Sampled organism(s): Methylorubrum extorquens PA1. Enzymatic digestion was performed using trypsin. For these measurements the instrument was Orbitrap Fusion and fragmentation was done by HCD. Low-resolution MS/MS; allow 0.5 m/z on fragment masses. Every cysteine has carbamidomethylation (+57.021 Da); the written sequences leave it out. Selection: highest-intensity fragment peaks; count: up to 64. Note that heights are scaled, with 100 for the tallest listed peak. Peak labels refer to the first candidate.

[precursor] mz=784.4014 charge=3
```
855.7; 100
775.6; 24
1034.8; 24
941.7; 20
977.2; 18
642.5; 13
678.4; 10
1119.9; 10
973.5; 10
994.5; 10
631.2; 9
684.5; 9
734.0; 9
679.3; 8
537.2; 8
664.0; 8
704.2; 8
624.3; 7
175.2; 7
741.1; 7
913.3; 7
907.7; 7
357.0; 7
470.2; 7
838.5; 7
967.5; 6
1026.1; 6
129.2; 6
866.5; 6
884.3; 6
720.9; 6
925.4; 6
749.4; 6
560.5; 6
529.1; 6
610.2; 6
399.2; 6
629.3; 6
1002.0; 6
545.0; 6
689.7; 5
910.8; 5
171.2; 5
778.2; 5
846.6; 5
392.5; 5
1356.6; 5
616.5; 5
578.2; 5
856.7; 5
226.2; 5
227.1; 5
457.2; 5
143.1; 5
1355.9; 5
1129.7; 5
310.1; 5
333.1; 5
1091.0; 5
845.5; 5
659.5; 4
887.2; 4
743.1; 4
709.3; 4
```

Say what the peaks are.
143.1 -> a2; 171.2 -> b2; 175.2 -> y1; 399.2 -> b4; 470.2 -> b5; 537.2 -> y11(2+); 624.3 -> b7-H2O; 631.2 -> b13-H2O(2+); 642.5 -> b7; 678.4 -> y14(2+); 734.0 -> y15-H2O(2+); 743.1 -> y15(2+); 845.5 -> y8; 855.7 -> y17(2+); 941.7 -> y19(2+); 973.5 -> y10; 977.2 -> y20(2+); 1034.8 -> y21(2+); 1119.9 -> y23(2+); 1129.7 -> y12; 1355.9 -> y14

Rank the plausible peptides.
IGLDAGDPQEPEGVGAGDKAIVSR
Match confidence: very strong